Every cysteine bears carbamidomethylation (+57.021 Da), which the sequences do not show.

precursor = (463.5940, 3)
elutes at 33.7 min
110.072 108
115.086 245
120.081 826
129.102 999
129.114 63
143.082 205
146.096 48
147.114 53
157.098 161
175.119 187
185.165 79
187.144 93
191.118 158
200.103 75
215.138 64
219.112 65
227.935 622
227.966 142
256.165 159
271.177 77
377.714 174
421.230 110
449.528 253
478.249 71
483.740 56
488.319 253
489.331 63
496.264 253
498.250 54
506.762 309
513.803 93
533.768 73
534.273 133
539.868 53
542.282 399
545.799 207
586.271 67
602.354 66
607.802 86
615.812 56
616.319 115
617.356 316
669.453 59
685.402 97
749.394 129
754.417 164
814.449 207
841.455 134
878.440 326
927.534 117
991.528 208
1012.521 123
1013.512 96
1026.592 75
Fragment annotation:
m/z 147.114: y1 +K
m/z 602.354: y5
m/z 749.394: y6 +M[+15.9949]
m/z 878.440: y7 +E
m/z 991.528: y8 +L
m/z 496.264: y8++
m/z 545.799: y9++ +V
m/z 143.082: b2 +AA
m/z 200.103: b3 +G
m/z 129.102: y1-H2O
m/z 685.402: y6-CH4SO
m/z 1026.592: y9-CH4SO
m/z 513.803: y9-CH4SO++
m/z 115.086: a2
m/z 129.114: R immonium
Likeliest peptide: AAGVVLEM[+15.9949]IREGK
Probability: 0.90
Next best: -
Mods: oxidation on M8
Chemical formula: C59H105N17O19S
Theoretical neutral mass: 1387.7493 Da
Share of listed intensity explained: 33%
Measured neutral mass: 1387.760 Da
Order taken from the database: I9-G12
Probable second peptide in the scan: GVFAGNSHELSIR/3 at m/z 462.91, with b2 157.098, y1 175.119, y4 488.319, y6 754.417, y7 841.455, y9 1012.521

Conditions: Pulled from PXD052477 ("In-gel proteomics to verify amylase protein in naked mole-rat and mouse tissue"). Species listed for the study: Mus musculus and Heterocephalus glaber. The proteins underwent trypsin digestion. Instrument: Orbitrap Exploris 480; fragmentation: HCD.